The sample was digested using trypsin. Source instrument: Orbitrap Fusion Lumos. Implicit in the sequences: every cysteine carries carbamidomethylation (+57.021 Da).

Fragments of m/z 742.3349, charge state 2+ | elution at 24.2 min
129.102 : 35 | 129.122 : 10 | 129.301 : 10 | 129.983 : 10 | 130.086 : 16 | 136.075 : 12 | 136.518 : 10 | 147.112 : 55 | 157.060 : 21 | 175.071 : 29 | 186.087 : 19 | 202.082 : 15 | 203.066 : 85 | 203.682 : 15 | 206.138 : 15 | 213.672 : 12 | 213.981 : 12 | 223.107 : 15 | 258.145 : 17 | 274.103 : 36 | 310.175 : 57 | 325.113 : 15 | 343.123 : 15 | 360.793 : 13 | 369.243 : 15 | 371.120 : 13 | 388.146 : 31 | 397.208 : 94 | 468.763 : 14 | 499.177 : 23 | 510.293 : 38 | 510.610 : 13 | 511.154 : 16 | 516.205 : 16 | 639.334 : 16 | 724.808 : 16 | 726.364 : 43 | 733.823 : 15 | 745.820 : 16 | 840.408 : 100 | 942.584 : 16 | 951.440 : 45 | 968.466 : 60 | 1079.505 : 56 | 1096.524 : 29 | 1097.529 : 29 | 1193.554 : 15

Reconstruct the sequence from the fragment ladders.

Neutral mass 1482.655 Da (precursor m/z 742.3349, 2+).

y ladder (C-terminus first), start = water + proton (19.018):
y1 147.112: +128.094 = K
y2 310.175: +163.063 = Y
y3 397.208: +87.033 = S
y4 510.293: +113.085 = L/I
y5 639.334: +129.041 = E
y6 726.364: +87.030 = S
y7 840.408: +114.044 = N
y8 968.466: +128.058 = Q
y9 1096.524: +128.058 = Q
The gap from the last y ion to the whole peptide (MH+) is 387.14, which corresponds to residues not identified by this step

From a start of one proton (1.007), the b ions read from the N-terminal end:
b2 203.066: +202.059 = tentatively A + M, or D + S, order unknown
b3 274.103: +71.037 = A
b4 388.146: +114.043 = N
b5 516.205: +128.059 = Q

These singly charged ions give only part of the sequence: [gap 202.059]ANQQNSELSYK. Any L could be I.

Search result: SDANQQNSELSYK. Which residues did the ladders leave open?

202.059: SD, 202.059 by calculation
Its calculated mass is 1482.659 Da, and the precursor gives 1482.655.

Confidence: 0.99
Fragment ions: 147.11 is y1; 310.18 is y2; 397.21 is y3; 510.29 is y4; 639.33 is y5; 726.36 is y6; 840.41 is y7; 968.47 is y8; 1096.52 is y9; 203.07 is b2; 274.10 is b3; 388.15 is b4; 516.21 is b5; 129.10 is y1-H2O; 130.09 is y1-NH3; 951.44 is y8-NH3; 1079.51 is y9-NH3; 371.12 is b4-NH3; 499.18 is b5-NH3; 175.07 is a2; 733.82 is precursor-NH3^2; 186.09 is int(AN); 202.08 is int(NS); 136.08 is immonium Y; 1097.53 is y9+i